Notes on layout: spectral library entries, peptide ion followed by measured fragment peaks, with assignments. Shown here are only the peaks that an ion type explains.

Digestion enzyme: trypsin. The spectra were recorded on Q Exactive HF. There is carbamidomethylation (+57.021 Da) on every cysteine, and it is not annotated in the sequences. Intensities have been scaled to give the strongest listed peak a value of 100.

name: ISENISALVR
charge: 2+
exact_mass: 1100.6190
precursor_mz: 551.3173
mass_to_charge: [157.133,173.127,175.118,183.112,185.127,201.122,217.080,244.090,274.185,312.153,331.123,387.269,444.205,458.306,545.337,658.422,772.461,901.505,971.510,988.535]
I: [5,18,33,11,2,21,7,4,4,4,11,2,8,15,100,24,43,39,5,53]
ann: ["AL-CO internal","a2","y1","b2-H2O","AL internal","b2","SE internal","EN internal","y2","b3-H2O","SEN internal","y3","b4","y4","y5","y6","y7","y8","y9-NH3","y9"]
Est. probability: 99%

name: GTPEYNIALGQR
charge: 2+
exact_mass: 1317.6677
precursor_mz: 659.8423
mass_to_charge: [175.118,185.127,199.106,227.101,360.196,390.163,473.281,504.205,544.318,580.803,657.401,771.443,934.506,1063.547,1160.595]
I: [41,4,36,68,39,16,26,16,89,89,27,61,100,36,26]
ann: ["y1","IA internal","TP internal","PE internal","y3","PEY internal","y4","PEYN internal","y5","y10(2+)","y6","y7","y8","y9","y10"]
Est. probability: 99%